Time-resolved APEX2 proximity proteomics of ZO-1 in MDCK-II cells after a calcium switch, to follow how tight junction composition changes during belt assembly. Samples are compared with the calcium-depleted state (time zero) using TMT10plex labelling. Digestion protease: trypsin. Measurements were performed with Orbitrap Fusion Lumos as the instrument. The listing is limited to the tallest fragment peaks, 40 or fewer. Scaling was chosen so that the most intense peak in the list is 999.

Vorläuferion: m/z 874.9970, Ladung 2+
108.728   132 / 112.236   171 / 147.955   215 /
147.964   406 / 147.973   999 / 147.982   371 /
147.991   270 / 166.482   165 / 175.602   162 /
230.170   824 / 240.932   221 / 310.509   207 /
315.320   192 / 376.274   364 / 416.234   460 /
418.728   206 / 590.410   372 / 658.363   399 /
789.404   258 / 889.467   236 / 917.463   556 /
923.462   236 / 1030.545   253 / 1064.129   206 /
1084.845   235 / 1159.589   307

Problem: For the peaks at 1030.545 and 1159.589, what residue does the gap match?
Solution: Peak-to-peak difference 129.044; matches glutamate (E), residue mass 129.043.

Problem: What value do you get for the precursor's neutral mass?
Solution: 1747.979 Da, calculated as (m/z − 1.00728) × 2.

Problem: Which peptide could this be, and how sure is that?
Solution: (+229.16)-ADLEMQIETLK(+229.16) [99%]

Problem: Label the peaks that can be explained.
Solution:
230.170	cleaved tag
376.274	y1+
416.234	b2+
590.410	y3+
658.363	b4+
789.404	b5+
889.467	a6+
917.463	b6+
1030.545	b7+
1159.589	b8+